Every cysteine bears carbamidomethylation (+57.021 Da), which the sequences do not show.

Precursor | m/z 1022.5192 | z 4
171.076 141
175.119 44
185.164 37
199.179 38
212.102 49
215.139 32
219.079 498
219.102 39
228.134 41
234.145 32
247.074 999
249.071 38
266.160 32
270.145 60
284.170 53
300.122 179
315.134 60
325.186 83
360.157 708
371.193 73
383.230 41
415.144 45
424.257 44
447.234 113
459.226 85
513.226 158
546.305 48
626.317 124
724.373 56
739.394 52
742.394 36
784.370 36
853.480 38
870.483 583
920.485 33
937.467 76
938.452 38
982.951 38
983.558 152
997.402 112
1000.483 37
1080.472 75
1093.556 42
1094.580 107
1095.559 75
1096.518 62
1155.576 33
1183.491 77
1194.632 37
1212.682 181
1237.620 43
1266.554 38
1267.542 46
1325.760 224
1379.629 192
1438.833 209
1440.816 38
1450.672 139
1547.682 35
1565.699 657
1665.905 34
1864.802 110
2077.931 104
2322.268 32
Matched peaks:
y2: 284.170
y3: 447.234
y4: 546.305
y7: 870.483
y8: 983.558
y10: 1212.682
y11: 1325.760
y12: 1438.833
b2: 247.074
b3: 360.157
b4: 459.226
y2-H2O: 266.160
y9-NH3: 1094.580
a2: 219.079
internal PN: 212.102
internal LT: 215.139
internal NI: 228.134
internal PTA: 270.145
internal DPS: 300.122
internal IPN: 325.186
internal PTAL: 383.230
internal DPSD: 415.144
internal PNLV: 424.257
internal PSDVN: 513.226
internal PSDVNI: 626.317
internal PNLVYH: 724.373
Interpretation: DMLVPTALWSGDHDWLADPSDVNILLTQIPNLVYHK (90%)
Elemental formula: C187H284N46O55S
Mass error: -2.1 ppm
Share of listed intensity explained: 63%
Residues the ladder does not order: D1-M2, P5-I24, T27-Q28, P30-L32, H35-K36

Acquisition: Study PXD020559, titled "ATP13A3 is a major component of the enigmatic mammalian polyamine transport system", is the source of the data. The sample was obtained from Cricetulus griseus. The study asks why mutant Chinese hamster ovary cells (CHO-MG) take up less polyamine and resist the polyamine synthesis inhibitor MGBG. Label-free membrane proteomics compared four biological replicates each of wild-type CHO and CHO-MG cells, alongside genome sequencing and knockdown or complementation of ATP13A3. Conditions of this sample: strain: CHO cells; material: cells; extract: membrane fraction. enzyme=trypsin. Source instrument: Q Exactive HF. Charge deconvolution was applied to those fragments whose charge was readable.